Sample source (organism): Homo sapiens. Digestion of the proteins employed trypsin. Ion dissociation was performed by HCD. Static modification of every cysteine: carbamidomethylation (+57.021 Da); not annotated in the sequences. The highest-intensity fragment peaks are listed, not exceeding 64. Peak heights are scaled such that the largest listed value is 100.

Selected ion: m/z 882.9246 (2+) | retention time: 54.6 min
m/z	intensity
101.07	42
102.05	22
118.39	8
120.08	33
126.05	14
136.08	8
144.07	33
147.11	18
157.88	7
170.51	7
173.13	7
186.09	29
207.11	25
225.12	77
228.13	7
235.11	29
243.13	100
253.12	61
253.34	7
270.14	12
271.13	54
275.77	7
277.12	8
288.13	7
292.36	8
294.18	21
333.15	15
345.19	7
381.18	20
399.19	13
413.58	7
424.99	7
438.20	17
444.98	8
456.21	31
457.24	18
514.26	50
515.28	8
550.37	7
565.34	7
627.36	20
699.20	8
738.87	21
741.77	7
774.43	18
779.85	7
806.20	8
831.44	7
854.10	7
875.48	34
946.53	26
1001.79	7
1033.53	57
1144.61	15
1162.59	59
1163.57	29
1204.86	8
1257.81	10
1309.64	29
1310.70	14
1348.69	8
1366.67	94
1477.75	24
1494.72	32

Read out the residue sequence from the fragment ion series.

Given a precursor m/z of 882.9246 and a charge of 2+, the neutral mass equals 1763.835 Da.

Reading from the C-terminal end, the y series starts at water plus a proton (19.018):
y1 147.11: +128.09 = K
y2 294.18: +147.07 = F
y3 457.24: +163.06 = Y
y4 514.26: +57.02 = G
y5 627.36: +113.10 = L/I
y6 774.43: +147.07 = F
y7 875.48: +101.05 = T
y? 1162.59: +287.11 = perhaps T + W (order unknown)
y? 1309.64: +147.05 = F
y? 1366.67: +57.03 = G
y? 1494.72: +128.05 = Q
The last y ion falls 270.12 short of MH+, which corresponds to an unread stretch

For the b series, read from the N-terminus and start from a proton (1.007):
b? 271.13: +270.12 = an unread stretch
b? 399.19: +128.06 = Q
b? 456.21: +57.02 = G

What the steps support is <270.12>QGF<287.11>TFLGYFK; they leave the rest open. Leu and Ile weigh the same, so both are written L.

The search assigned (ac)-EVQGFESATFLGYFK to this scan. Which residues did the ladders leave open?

- (ac)-EV: calculated 270.122, observed 270.12
- ESA: calculated 287.112, observed 287.11
The whole peptide comes to 1763.841 Da, against 1763.835 measured.

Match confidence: almost certain, 99%
Annotated peaks: 101.07 immonium Q, 102.05 immonium E, 120.08 immonium F, 136.08 immonium Y, 144.07 a1, 147.11 y1, 186.09 QG internal, 228.13 VQ internal, 243.13 a2, 253.12 b2-H2O, 271.13 b2, 277.12 FE internal, 294.18 y2, 333.15 QGF internal, 381.18 b3-H2O, 399.19 b3, 438.20 b4-H2O, 456.21 b4, 457.24 y3, 514.26 y4, 627.36 y5, 738.87 y13-H2O++, 774.43 y6, 875.48 y7, 1033.53 y9, 1162.59 y10, 1309.64 y11, 1366.67 y12, 1494.72 y13